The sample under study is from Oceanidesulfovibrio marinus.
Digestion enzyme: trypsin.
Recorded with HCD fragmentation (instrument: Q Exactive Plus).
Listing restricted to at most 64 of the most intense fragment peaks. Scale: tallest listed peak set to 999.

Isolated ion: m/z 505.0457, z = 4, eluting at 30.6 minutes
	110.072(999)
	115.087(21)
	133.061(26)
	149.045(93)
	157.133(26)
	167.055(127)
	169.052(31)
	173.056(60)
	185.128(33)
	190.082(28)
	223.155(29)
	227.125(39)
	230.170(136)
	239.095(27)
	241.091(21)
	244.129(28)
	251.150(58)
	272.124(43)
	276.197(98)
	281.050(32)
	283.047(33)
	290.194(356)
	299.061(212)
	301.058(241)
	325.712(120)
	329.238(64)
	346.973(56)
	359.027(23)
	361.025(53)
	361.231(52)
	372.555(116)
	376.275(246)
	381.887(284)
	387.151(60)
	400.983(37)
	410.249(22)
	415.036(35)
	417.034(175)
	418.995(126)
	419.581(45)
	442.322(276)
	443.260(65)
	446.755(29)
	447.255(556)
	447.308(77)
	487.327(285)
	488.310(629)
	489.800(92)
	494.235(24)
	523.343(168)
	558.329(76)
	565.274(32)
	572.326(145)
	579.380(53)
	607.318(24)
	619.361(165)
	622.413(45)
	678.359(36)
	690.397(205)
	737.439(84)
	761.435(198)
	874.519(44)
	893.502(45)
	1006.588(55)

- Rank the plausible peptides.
  (tmt)-VLHAAGDLHLAADGAK(tmt) [99%]

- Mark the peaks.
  {"y1+": 376.275, "y2+": 447.308, "y4+": 619.361, "y5+": 690.397, "y6+": 761.435, "y7+": 874.519, "b1+": 329.238, "b2+": 442.322, "b3+": 579.380, "b3++": 290.194, "b4++": 325.712, "b5++": 361.231, "b7+": 893.502, "b7++": 447.255, "b8+": 1006.588, "b9++": 572.326, "b9+++": 381.887, "b10+++": 419.581, "b11+++": 443.260, "LA-CO internal": 157.133, "GD internal": 173.056, "LA internal": 185.128, "LH-CO internal": 223.155, "LH internal": 251.150, "Imm-H": 110.072, "whole tag": 230.170}

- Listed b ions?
  b1, b2, b3, b4, b5, b7, b8, b9, b10 and b11.

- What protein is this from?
  cysteine synthase (E8L03_09290, A0ABX6NFW0), residues 621 to 636 (shared; other genes: 1).